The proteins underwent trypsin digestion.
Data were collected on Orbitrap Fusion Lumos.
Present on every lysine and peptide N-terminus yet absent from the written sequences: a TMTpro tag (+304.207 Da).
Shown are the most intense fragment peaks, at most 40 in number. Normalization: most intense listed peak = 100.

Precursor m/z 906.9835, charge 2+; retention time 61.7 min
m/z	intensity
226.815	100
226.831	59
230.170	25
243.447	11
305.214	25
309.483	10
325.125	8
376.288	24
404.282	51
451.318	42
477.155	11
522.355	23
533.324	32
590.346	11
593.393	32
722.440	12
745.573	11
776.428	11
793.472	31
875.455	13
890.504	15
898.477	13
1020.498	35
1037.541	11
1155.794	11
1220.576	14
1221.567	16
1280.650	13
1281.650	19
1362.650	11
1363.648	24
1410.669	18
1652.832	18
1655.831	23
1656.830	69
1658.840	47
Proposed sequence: VEGWEN[Deamidated]AEAAK (confidence 98%)
Formula: C68[13C]14H127N15[15N]4O26 | Cleavages seen: 9 of 10 | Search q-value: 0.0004 | Order not shown by the fragments: E5-N6
Peak identities: b1 404.282; y1 451.318; b6 1020.498; y3 593.393; b2 533.324; y5 793.472; whole tag 305.214; a1 376.288; y2 522.355; y9 isotope 1281.650; b8 1220.576; parent-NH3 2+ 898.477; y9 1280.650; y4 722.440; b4 776.428; b3 590.346; y7 1037.541; b10 1362.650